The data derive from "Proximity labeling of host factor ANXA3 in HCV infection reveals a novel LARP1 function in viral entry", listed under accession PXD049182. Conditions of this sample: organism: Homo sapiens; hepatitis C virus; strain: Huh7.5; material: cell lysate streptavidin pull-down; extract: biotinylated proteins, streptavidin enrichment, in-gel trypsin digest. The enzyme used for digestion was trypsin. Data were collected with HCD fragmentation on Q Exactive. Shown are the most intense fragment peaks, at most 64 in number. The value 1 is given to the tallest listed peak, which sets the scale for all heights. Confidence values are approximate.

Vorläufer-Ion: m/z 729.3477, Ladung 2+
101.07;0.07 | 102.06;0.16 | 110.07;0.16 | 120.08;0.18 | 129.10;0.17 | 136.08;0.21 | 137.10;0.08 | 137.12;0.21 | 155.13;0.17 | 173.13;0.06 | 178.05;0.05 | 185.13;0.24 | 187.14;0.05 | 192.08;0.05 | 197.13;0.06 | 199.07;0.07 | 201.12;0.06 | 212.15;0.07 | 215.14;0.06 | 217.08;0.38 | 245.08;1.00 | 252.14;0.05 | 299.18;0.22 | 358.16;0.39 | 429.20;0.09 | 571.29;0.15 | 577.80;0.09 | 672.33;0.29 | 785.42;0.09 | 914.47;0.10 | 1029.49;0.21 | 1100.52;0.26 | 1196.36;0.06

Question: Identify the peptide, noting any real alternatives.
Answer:
* DELADEITNSASGK[Label:13C(6)15N(2)]: 99%

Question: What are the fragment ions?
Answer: 102.06 -> imm. E, 137.12 -> y1-H2O, 155.13 -> y1, 185.13 -> internal LA, 187.14 -> internal IT-CO, 197.13 -> internal IT-H2O, 212.15 -> y2, 215.14 -> internal IT, 217.08 -> a2, 245.08 -> b2, 299.18 -> y3, 358.16 -> b3, 429.20 -> b4, 571.29 -> y6, 672.33 -> y7, 785.42 -> y8, 914.47 -> y9, 1029.49 -> y10, 1100.52 -> y11

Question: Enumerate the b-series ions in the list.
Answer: b2, b3 and b4.

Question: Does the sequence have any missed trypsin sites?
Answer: None present.

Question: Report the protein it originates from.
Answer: Myosin-10 (MYH10, P35580, Homo sapiens), residues 1711 to 1724.

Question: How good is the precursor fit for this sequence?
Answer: Expected m/z 729.3459; deviation +2.4 ppm.